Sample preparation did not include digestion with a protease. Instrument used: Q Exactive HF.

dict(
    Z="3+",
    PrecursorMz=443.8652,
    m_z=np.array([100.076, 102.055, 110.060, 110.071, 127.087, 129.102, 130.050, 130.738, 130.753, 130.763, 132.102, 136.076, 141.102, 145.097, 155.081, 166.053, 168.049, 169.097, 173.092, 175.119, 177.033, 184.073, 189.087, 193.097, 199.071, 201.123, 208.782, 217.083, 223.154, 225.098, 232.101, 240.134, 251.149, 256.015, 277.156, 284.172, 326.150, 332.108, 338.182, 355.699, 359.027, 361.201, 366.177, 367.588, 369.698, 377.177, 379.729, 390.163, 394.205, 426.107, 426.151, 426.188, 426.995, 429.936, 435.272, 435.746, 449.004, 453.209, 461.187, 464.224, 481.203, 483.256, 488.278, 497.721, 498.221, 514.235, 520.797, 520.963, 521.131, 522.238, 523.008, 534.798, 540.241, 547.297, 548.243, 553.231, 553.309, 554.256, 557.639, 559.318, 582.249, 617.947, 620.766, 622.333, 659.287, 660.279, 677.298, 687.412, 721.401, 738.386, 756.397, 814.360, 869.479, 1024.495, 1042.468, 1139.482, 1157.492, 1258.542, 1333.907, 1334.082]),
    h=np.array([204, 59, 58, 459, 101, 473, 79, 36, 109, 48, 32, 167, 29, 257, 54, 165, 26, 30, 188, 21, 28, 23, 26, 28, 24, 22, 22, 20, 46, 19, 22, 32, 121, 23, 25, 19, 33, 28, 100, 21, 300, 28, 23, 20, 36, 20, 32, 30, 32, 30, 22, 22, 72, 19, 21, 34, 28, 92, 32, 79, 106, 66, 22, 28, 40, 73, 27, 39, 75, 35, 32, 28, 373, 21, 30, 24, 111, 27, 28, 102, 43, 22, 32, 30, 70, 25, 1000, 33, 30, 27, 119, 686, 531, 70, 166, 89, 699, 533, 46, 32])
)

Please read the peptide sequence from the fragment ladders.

Neutral precursor mass: 1328.574 Da, from m/z 443.8652 at charge 3+.

y-ion series, C-terminus onward, starting at 19.018 (water plus a proton):
y2 338.182: +319.164 = possibly R + Y (order not shown)
y3 453.209: +115.027 = D
y4 540.241: +87.032 = S
y5 677.298: +137.057 = H
y6 814.360: +137.062 = H
y8 1042.468: +228.108 = possibly D + L/I, or E + V, or M + P (order not shown)
y9 1157.492: +115.024 = D
y10 1258.542: +101.050 = T
From the last y ion to the intact peptide (MH+): 71.04 = A

Partial sequence: ATD[228.108 Da]HHSD[319.164 Da].

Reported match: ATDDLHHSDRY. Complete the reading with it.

- DL: calculated 228.111, observed 228.108
- RY: calculated 319.164, observed 319.164
Its calculated mass is 1328.575 Da, and the precursor gives 1328.574.

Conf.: confident, 99%
What each peak is: {"y5": 677.298, "y9": 1157.492, "y6": 814.360, "y10": 1258.542, "immonium H": 110.071, "y4": 540.241, "a2": 145.097, "b2": 173.092, "immonium Y": 136.076, "y8": 1042.468, "int LH": 251.149, "int DDLH": 481.203, "y2": 338.182, "y3": 453.209, "y9-H2O": 1139.482, "y7 2+": 464.224, "y5-H2O": 659.287, "b2-H2O": 155.081, "int LH-CO": 223.154, "b5-H2O": 498.221, "y10-H2O 2+": 620.766, "int TDD": 332.108, "int TD-CO": 189.087, "y5-NH3": 660.279, "int TD-H2O": 199.071, "int DLH": 366.177, "int TD": 217.083, "int HS": 225.098}